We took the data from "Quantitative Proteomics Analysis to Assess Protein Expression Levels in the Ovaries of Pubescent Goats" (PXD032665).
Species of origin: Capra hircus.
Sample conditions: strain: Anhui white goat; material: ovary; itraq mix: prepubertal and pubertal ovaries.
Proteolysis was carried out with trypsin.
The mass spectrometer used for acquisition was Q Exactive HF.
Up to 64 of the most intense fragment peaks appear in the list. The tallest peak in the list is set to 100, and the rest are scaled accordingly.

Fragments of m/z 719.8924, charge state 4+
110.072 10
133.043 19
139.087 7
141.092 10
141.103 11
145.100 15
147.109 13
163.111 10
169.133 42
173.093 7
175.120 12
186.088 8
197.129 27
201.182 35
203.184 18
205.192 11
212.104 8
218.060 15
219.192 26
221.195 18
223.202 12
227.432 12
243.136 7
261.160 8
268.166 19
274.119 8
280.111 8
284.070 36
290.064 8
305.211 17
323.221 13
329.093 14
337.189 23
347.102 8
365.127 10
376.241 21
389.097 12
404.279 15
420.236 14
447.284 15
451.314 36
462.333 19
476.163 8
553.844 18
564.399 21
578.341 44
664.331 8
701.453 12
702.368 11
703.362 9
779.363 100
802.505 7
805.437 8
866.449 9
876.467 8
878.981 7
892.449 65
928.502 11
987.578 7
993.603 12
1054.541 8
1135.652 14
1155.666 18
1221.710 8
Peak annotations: 451.314 = y1, 564.399 = y2, 701.453 = y3, 802.505 = y4, 987.578 = y6, 1155.666 = y8, 578.341 = y8^2+, 376.241 = b1, 447.284 = b2, 664.331 = b4, 779.363 = b5, 892.449 = b6, 268.166 = internal-PVA, 110.072 = H immonium, 133.043 = C(cam) immonium, 305.211 = intact tag
ID: [iTRAQ8plex]-AAGC[Carbamidomethyl]DIPVASVATGFPAGQTHLK[iTRAQ8plex] (fairly confident, 90%)
Molecular formula: C113[13C]14H206N34[15N]2O37S | Theoretical neutral mass: 2875.5476 Da | Explained intensity: 39% | Backbone bonds with an ion: 11 of 22 | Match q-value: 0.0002 | Neutral mass: 2875.540 Da